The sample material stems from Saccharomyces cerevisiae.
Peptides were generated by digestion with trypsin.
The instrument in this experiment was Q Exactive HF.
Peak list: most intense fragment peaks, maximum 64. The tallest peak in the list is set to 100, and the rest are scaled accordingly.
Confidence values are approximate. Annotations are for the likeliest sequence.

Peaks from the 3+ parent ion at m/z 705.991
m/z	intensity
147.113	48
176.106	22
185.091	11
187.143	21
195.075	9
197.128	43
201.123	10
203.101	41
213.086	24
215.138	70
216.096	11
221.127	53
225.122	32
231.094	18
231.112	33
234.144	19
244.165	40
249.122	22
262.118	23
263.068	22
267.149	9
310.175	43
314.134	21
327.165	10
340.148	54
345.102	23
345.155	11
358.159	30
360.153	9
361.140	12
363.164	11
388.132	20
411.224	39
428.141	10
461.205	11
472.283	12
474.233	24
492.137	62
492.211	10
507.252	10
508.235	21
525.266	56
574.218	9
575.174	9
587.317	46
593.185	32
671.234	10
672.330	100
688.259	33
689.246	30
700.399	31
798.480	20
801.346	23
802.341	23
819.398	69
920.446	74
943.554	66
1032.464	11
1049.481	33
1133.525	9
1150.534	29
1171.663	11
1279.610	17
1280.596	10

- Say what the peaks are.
  147.113 y1 +K; 310.175 y2 +Y; 411.224 y3 +T; 525.266 y4 +N; 672.330 y5 +F; 819.398 y6 +F; 920.446 y7 +T; 1049.481 y8 +E; 1150.534 y9 +T; 215.138 b2 +LT; 507.252 y4-H2O; 508.235 y4-NH3; 1032.464 y8-NH3; 1133.525 y9-NH3; 1279.610 y10-H2O; 1280.596 y10-NH3; 197.128 b2-H2O; 574.218 b5-NH3; 688.259 b6-H2O; 689.246 b6-NH3; 801.346 b7-H2O; 187.143 a2; 216.096 int NT; 221.127 int FT-CO; 231.112 int FT-H2O; 249.122 int FT; 262.118 int FN; 263.068 int M[+15.9949]D; 345.102 int DND; 345.155 int FNT-H2O; 363.164 int FNT; 492.137 int M[+15.9949]DND

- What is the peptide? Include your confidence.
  {"LTM[+15.9949]DNDIFTETFFNTYK": "very strong"}

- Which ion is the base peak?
  At m/z 672.330: y5, corresponding to the last 5 residues (FNTYK), charge 1+.

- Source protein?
  GTPase-activating protein BEM2/IPL2 (BEM2, P39960), residues 1142 to 1158.

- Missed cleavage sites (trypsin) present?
  The peptide contains none.

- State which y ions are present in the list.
  y1, y2, y3, y4, y5, y6, y7, y8 and y9.